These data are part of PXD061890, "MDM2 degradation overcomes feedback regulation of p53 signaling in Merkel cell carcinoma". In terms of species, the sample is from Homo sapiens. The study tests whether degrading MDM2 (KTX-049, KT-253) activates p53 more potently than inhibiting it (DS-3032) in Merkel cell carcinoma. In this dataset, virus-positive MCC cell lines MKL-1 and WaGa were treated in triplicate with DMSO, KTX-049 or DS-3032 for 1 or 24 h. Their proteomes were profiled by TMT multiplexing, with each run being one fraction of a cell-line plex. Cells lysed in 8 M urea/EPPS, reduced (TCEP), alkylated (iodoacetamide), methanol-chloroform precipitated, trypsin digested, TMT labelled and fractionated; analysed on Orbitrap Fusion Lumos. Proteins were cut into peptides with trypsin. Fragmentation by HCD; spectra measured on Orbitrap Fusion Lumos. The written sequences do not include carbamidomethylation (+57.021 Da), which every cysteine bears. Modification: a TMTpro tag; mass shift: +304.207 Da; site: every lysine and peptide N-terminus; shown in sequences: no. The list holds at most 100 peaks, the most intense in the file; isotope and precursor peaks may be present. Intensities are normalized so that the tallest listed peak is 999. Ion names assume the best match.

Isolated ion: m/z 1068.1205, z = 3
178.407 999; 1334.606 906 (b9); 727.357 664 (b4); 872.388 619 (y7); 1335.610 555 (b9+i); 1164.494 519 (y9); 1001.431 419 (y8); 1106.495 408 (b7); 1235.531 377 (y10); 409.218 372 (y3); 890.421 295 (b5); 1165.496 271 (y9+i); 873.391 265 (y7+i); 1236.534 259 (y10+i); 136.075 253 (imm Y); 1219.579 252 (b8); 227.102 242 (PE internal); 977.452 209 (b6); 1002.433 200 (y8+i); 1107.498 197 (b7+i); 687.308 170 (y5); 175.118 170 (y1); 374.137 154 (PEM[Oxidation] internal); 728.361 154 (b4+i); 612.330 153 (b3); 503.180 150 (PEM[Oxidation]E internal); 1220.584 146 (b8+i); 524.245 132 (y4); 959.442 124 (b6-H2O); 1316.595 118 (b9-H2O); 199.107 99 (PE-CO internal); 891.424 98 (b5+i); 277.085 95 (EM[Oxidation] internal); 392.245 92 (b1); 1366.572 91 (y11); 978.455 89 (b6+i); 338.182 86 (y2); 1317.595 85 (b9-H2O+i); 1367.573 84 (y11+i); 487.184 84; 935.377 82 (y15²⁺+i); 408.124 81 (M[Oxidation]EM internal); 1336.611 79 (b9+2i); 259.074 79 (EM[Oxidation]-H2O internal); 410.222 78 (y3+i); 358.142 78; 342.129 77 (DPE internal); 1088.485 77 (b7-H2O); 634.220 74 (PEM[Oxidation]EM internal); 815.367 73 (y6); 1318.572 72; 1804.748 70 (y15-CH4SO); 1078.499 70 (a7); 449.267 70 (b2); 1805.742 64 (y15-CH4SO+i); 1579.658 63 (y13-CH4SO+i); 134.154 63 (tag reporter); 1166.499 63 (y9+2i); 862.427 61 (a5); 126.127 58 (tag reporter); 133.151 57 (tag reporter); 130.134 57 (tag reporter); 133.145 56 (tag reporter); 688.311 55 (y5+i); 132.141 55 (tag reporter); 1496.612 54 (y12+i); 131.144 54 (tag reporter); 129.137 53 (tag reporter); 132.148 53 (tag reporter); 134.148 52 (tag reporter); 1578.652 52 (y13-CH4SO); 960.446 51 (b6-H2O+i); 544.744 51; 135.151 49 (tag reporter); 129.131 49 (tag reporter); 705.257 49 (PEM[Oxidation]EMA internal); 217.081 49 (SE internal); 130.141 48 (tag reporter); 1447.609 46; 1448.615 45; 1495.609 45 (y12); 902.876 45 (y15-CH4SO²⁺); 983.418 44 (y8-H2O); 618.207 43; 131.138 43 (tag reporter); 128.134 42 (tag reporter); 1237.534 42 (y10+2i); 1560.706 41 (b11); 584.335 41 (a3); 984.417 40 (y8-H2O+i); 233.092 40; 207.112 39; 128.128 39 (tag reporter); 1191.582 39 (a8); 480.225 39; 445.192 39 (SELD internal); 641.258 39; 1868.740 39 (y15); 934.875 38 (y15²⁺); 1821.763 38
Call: SGYDYSELDPEM[Oxidation]EMAYEGQYDAYR
Confidence: 95%
Mods: oxidation on M12 | Molecular formula: C133[13C]7H197N29[15N]2O51S2 | Calculated mass: 3201.3392 Da | Cleavages seen: 22 of 23 | Protein match: A-kinase anchor protein 8-like (AKAP8L, Q9ULX6) | Protein's organism: Homo sapiens | Neutral mass: 3201.340 Da | Order not fixed by the main ion series: P10-E11